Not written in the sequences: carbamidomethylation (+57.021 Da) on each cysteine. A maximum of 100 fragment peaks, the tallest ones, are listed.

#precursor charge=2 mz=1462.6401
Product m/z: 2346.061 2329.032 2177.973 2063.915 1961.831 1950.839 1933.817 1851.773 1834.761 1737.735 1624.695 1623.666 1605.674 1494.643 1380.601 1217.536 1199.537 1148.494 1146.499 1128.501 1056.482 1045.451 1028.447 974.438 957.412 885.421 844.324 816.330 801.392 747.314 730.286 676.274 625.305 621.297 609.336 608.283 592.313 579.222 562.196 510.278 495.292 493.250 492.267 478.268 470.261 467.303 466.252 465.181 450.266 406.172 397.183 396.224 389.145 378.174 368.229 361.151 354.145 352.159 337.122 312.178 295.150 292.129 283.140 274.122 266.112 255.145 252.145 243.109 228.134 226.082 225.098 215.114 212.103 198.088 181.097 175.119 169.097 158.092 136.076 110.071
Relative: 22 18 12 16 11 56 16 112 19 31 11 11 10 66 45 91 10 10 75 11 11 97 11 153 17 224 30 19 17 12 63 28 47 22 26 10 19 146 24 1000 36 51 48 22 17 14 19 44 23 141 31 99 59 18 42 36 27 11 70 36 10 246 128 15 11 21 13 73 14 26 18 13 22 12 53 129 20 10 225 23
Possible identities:
* (ac)-MYQNPANLVNNENYATCPYDPTHR - confident
Modifications: acetylation on the N-terminus | Chemical formula: C125H182N36O42S2 | Theoretical neutral mass: 2923.2654 Da | Explained intensity: 86% | Backbone bonds with an ion: 19 of 23 | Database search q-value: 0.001 | Protein: Gametocyte-specific factor 1-like (LOC118278652, A0A2H1VM90) | Residues: 1-24 | Organism: Spodoptera frugiperda
Interpreted peaks: 110.071 is H immonium | 136.076 is Y immonium | 158.092 is y1-NH3 | 169.097 is int PA | 175.119 is y1 | 212.103 is int NP | 215.114 is int QN-CO | 228.134 is int NL | 243.109 is int QN | 283.140 is int NPA | 292.129 is int YQ | 295.150 is y2-NH3 | 312.178 is y2 | 337.122 is b2 | 396.224 is int PANL | 397.183 is int NPAN | 406.172 is int YQN | 465.181 is b3 | 492.267 is y4-H2O | 493.250 is y4-NH3 | 495.292 is int PANLV | 510.278 is y4 | 562.196 is b4-NH3 | 579.222 is b4 | 608.283 is y5-NH3 | 609.336 is int PANLVN | 625.305 is y5 | 676.274 is b5 | 730.286 is b6-NH3 | 747.314 is b6 | 844.324 is b7-NH3 | 885.421 is y7 | 957.412 is b8-NH3 | 974.438 is b8 | 1045.451 is y8 | 1056.482 is b9-NH3 | 1146.499 is y9 | 1217.536 is y10 | 1380.601 is y11 | 1494.643 is y12 | 1605.674 is y13-H2O | 1737.735 is y14 | 1851.773 is y15 | 1933.817 is y16-NH3 | 1950.839 is y16 | 2063.915 is y17 | 2177.973 is y18 | 2329.032 is y20-NH3 | 2346.061 is y20

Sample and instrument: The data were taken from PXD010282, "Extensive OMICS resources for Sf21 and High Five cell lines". The study covers Spodoptera frugiperda and Trichoplusia ni. Sample details: strain: Sf21; material: cells; extract: tryptic peptides, high pH reversed-phase prefractionated; method: MaxQuant Andromeda peak list, HCD FTMS. Cleavage enzyme: trypsin. The software merged each recognised isotope cluster into one peak at charge 1.